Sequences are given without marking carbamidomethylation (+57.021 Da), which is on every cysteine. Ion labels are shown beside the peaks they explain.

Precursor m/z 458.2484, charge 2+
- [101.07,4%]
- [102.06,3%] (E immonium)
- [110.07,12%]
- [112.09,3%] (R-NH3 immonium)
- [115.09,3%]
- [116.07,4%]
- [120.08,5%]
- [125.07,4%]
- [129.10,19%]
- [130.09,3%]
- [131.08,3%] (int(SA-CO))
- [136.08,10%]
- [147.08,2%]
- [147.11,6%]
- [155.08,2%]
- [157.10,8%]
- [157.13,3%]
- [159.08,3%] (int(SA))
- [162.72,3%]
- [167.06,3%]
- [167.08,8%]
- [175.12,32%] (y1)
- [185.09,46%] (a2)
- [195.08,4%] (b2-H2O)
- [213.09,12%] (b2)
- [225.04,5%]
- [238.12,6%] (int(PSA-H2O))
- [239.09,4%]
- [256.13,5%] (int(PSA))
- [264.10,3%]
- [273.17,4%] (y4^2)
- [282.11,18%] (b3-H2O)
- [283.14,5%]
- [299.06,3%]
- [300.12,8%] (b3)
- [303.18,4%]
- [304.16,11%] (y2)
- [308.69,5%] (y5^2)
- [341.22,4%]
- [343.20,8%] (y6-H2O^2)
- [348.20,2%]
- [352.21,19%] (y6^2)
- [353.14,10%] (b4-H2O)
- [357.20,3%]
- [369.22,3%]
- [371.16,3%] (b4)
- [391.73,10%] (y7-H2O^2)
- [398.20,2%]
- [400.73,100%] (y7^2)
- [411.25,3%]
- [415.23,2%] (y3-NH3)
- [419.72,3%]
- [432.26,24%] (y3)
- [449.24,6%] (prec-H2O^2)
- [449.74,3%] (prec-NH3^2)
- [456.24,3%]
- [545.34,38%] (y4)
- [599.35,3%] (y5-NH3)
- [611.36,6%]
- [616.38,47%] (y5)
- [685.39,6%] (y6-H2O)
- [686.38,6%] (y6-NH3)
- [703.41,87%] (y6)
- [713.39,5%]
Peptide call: DPSALKER
ID confidence: 99%
Chemical formula: C38H66N12O14; Theoretical neutral mass: 914.4821 Da; Precursor mass error: +0.1 ppm; Intensity explained: 77%; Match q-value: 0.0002; From protein: rRNA-processing protein FCF1 homolog (FCF1, Q9Y324); Location: 39-46; Protein's organism: Homo sapiens; Neutral mass: 914.482 Da

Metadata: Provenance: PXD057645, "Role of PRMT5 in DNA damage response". The sample was sourced from Homo sapiens. The peptides come from proteins digested with trypsin. Instrument and fragmentation method: Orbitrap Exploris 240, HCD.